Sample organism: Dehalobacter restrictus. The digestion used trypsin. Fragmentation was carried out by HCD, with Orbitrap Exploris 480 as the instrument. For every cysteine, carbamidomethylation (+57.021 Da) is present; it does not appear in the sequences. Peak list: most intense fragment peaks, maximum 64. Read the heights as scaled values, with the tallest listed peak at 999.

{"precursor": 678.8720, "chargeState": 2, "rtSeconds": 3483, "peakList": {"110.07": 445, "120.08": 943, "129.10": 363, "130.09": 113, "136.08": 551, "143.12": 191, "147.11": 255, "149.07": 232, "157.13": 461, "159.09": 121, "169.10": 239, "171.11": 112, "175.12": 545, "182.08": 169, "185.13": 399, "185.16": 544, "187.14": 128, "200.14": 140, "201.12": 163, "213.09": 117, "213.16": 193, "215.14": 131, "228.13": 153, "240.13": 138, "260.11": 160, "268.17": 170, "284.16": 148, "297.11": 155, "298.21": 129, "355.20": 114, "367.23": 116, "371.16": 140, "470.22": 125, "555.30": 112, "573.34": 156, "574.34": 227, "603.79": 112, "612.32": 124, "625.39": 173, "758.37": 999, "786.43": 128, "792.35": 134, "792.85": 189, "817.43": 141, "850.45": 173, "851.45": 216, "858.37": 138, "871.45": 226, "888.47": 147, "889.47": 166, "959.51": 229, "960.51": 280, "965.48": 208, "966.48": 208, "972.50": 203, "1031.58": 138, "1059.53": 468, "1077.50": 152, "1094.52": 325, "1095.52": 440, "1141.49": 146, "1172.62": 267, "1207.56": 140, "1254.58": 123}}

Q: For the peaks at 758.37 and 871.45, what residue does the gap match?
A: The spacing of 113.08 matches leucine or isoleucine (L/I), whose residue mass is 113.08.

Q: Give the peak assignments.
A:
ion	m/z
a2	157.13
y1	175.12
b2	185.13
b3	298.21
b4-H2O	367.23
y6	758.37
y7	871.45
y8	972.50
y9	1059.53
y10	1172.62

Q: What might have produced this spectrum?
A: AILSTLPEEEVR
Match probability: 99%
Next best: none close

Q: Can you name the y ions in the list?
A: y1, y6, y7, y8, y9 and y10.

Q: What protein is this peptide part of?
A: Glycerol operon regulatory protein (GQ588_13080, A0A857DKN4), residues 144 to 155.